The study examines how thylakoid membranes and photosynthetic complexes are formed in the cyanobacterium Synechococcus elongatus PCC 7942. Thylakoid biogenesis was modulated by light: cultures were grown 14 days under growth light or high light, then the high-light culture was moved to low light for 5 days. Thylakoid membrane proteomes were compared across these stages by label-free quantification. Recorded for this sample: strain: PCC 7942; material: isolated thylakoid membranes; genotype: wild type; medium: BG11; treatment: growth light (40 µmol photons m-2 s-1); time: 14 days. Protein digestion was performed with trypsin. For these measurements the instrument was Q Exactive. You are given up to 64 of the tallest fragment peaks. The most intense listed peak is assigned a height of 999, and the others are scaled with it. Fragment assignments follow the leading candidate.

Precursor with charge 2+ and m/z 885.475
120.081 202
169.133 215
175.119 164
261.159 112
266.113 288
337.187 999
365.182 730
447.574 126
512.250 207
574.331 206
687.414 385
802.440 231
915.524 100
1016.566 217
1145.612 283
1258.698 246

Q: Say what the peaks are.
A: y1 +R (175.119), y5 (574.331), y6 +L (687.414), y7 +D (802.440), y8 +I (915.524), y9 +T (1016.566), y10 +E (1145.612), y11 +L (1258.698), b3 +[Gln->pyro-Glu]-QGP (266.113), b4 +V (365.182), b5 +F (512.250), a4 (337.187), internal FL (261.159), F immonium (120.081)

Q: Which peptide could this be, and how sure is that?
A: [Gln->pyro-Glu]-QGPVFLETIDLGTLQR
Confidence: 0.99